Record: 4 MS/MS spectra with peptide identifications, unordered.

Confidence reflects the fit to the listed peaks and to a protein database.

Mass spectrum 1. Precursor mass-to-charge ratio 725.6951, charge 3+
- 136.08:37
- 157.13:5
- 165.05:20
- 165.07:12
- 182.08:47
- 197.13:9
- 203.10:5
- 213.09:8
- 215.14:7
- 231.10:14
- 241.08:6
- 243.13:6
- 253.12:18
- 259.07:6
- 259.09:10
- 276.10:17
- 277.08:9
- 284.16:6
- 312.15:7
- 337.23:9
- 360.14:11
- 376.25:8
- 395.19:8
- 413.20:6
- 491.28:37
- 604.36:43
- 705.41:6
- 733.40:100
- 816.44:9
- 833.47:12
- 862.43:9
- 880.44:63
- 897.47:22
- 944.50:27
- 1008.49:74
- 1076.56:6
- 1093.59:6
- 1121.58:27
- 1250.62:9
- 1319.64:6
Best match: [TMTpro]-ADLEM[Oxidation]QIESLTEELAY [0.99]
Modifications: a TMTpro tag on the N-terminus and oxidation on M5; Cleavages seen: 10 of 15; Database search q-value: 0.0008; Precursor neutral mass: 2174.063 Da; Termini: one end was not made by the enzyme; Residues whose order the peaks leave open: S9-L14
Fragment assignments: [(733.40, "b4"), (1008.49, "b6"), (880.44, "b5"), (182.08, "y1"), (604.36, "b3"), (491.28, "b2"), (136.08, "immonium Y"), (1121.58, "b7"), (944.50, "b6-CH4SO"), (253.12, "y2"), (276.10, "internal-M[Oxidation]Q"), (231.10, "internal-TE"), (360.14, "internal-TEE"), (259.09, "internal-EE"), (277.08, "internal-EM[Oxidation]"), (197.13, "internal-LT-H2O"), (816.44, "b5-CH4SO"), (862.43, "b5-H2O"), (1250.62, "b8"), (213.09, "internal-TE-H2O"), (376.25, "b1"), (215.14, "internal-LT"), (241.08, "internal-EE-H2O"), (1319.64, "b9-H2O"), (1093.59, "a7"), (259.07, "internal-EM[Oxidation]-H2O"), (705.41, "a4"), (243.13, "internal-LE"), (203.10, "internal-TE-CO")]

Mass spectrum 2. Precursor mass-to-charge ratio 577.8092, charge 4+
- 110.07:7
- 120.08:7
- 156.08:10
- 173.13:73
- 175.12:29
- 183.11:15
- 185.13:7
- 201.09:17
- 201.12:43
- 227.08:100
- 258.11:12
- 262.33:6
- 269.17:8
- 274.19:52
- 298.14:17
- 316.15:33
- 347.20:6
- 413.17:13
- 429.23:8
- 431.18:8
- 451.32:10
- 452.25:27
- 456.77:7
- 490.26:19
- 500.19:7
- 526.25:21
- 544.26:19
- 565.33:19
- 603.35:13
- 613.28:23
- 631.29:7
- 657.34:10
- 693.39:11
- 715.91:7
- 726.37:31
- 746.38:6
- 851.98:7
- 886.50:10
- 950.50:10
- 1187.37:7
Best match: [TMTpro]-M[Oxidation]IQEQISNLEAQITDVR [0.99]
Modifications: a TMTpro tag on the N-terminus and oxidation on M1; Cleavages seen: 8 of 16; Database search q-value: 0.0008; Source protein: Keratin, type I cytoskeletal 9 (KRT9, P35527); Position in protein: 411-427; Precursor neutral mass: 2307.208 Da; Termini: one end was not made by the enzyme; Residues whose order the peaks leave open: E4-Q5, I6-Q12, T14-D15
Fragment assignments: [(274.19, "y2"), (316.15, "internal-TDV"), (175.12, "y1"), (452.25, "b1"), (565.33, "b2"), (490.26, "y4"), (298.14, "internal-TDV-H2O"), (603.35, "y5"), (693.39, "b3"), (950.50, "b5"), (886.50, "b5-CH4SO"), (429.23, "internal-ITDV")]

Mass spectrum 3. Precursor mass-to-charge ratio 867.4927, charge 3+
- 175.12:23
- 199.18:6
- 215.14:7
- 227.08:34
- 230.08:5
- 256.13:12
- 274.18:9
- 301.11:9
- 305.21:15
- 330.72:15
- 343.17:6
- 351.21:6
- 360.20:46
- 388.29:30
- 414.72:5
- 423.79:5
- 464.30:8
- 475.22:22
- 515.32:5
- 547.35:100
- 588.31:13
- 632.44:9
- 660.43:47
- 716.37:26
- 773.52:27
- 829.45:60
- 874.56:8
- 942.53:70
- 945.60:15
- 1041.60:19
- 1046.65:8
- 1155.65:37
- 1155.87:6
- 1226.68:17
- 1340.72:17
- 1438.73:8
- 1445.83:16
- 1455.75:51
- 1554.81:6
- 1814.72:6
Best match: NK[TMTpro]ILTATVDNANVLLQIDNAR [0.99]
Modifications: a TMTpro tag on K2; Cleavages seen: 18 of 20; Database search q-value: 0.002; Source protein: Keratin, type I cytoskeletal 14 (KRT14, P02533); Position in protein: 174-194; Precursor neutral mass: 2599.456 Da; Residues whose order the peaks leave open: N1-K2, N19-A20
Fragment assignments: [(547.35, "b2"), (942.53, "y8"), (829.45, "y7"), (1455.75, "y13"), (660.43, "b3"), (360.20, "y3"), (1155.65, "y10"), (773.52, "b4"), (716.37, "y6"), (175.12, "y1"), (475.22, "y4"), (1041.60, "y9"), (1340.72, "y12"), (1226.68, "y11"), (1445.83, "b11"), (330.72, "b3++"), (945.60, "b6"), (305.21, "cleaved tag"), (588.31, "y5"), (632.44, "a3"), (274.18, "b2++"), (301.11, "internal-DNA"), (464.30, "b6-H2O++"), (1046.65, "b7"), (1438.73, "y13-NH3"), (874.56, "b5"), (215.14, "internal-LT"), (1554.81, "y14"), (343.17, "y3-NH3"), (230.08, "internal-DN")]

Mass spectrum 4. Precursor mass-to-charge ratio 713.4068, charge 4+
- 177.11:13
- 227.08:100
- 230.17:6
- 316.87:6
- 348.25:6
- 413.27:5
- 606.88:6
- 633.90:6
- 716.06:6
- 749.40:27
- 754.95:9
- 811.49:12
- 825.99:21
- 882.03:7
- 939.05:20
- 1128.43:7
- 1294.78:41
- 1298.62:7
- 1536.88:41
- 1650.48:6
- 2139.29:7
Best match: [TMTpro]-TIDDLK[TMTpro]NQILNLTTDNANIL [0.90]
Modifications: a TMTpro tag on the N-terminus and a TMTpro tag on K6; Cleavages seen: 5 of 19; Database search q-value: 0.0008; Source protein: Keratin, type I cytoskeletal 10 (KRT10, P13645); Position in protein: 202-221; Precursor neutral mass: 2849.598 Da; Termini: one end was not made by the enzyme; Residues whose order the peaks leave open: T1-D4, L5-K6, N7-Q8, L12-L20
Fragment assignments: [(1294.78, "b6"), (1536.88, "b8"), (749.40, "b4"), (939.05, "b11++"), (882.03, "b10++")]

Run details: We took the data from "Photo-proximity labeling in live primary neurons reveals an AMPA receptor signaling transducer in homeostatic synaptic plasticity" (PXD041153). Sample organism: Rattus norvegicus. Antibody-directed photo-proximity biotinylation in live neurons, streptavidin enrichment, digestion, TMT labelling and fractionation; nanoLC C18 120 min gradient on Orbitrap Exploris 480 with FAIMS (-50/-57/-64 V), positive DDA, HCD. The digesting enzyme was trypsin. Data were collected on Orbitrap Exploris 480. Processing: isotope clusters collapsed and converted to charge 1; other peaks left as measured.